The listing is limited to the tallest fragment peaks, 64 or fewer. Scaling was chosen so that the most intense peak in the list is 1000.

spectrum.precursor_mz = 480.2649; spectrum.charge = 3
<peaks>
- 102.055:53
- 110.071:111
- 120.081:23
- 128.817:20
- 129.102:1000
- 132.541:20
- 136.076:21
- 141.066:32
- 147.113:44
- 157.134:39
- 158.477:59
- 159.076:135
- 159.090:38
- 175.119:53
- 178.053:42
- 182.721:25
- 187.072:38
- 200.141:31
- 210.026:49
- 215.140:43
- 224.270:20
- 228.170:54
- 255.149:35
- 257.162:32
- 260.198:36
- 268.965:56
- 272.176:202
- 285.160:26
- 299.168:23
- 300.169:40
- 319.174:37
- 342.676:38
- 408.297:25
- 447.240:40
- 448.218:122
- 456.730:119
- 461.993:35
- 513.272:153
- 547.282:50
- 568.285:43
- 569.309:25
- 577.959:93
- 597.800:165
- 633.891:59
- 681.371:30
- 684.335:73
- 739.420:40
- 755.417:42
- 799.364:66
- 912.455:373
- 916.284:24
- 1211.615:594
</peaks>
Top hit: VKWILDHVEGSR (99%)
Elemental formula: C65H103N19O18
Theoretical neutral mass: 1437.7728 Da
Mass error: +0.0 ppm
Bond coverage: 10 of 11
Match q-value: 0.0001
Protein: Glycerol kinase (glpK, P0A6F4)
Peak labels:
  1211.615 y(10)
  912.455 y(8)
  272.176 internal WI-28
  597.800 y(10)-17^2
  513.272 y(9)^2
  159.076 internal EG-28
  448.218 y(4)
  456.730 y(8)^2
  110.071 H immonium
  684.335 y(6)
  799.364 y(7)
  228.170 b(2)
  102.055 E immonium
  175.119 y(1)
  547.282 y(5)
  447.240 y(11)^3
  300.169 internal WI
  187.072 internal EG
  159.090 W immonium
  342.676 y(6)^2
  319.174 y(3)

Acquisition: The origin of the sample is Escherichia coli. Sample conditions: strain: chi1488 (minicell-producing); material: minicells (cell poles); extract: anti-GFP pull-down of MS2-GFP-bound RNA, on-bead tryptic digest. The protein sample was treated with trypsin for digestion. Source instrument: Q Exactive Plus. Note that fragments of known charge are reported as if singly charged.